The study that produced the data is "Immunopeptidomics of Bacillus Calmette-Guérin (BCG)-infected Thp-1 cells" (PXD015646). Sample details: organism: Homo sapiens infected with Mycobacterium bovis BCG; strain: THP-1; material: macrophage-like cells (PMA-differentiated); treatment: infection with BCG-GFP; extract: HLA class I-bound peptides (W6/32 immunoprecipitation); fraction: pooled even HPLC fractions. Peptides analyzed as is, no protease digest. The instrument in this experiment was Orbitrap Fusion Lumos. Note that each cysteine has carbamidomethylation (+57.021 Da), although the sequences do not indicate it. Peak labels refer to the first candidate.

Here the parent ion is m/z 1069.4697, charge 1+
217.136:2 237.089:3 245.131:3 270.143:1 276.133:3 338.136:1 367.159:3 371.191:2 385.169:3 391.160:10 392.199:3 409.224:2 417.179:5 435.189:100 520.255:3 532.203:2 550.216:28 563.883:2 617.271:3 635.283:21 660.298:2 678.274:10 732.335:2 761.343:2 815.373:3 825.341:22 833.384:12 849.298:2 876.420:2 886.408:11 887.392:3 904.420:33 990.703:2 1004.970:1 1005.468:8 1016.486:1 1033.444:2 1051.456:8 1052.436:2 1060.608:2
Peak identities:
217.136 → a_2
237.089 → y_2
245.131 → b_2
270.143 → internal PTA
276.133 → internal FQ
338.136 → y_3
371.191 → y_4-CH4SO
385.169 → internal DPTA
391.160 → internal FQD
392.199 → b_3
417.179 → y_4-H2O
435.189 → y_4
520.255 → b_4
532.203 → y_5-H2O
550.216 → y_5
617.271 → b_5-H2O
635.283 → b_5
678.274 → y_6
732.335 → b_6
761.343 → y_7-CH4SO
815.373 → b_7-H2O
825.341 → y_7
833.384 → b_7
876.420 → a_8
886.408 → b_8-H2O
887.392 → b_8-NH3
904.420 → b_8
1005.468 → precursor-CH4SO
1051.456 → precursor-H2O
1052.436 → precursor-NH3
Candidates, best first:
#1 MIFQDPTAM[Oxidation], probability 0.99
Elemental formula: C46H72N10O15S2
Monoisotopic mass: 1068.4620 Da
Precursor mass error: +0.4 ppm
Bond coverage: 7 of 8
Protein match: YEATS domain-containing protein 4 (YEATS4, O95619)
Protein positions: 142-150
Order not shown by the fragments: M1-I2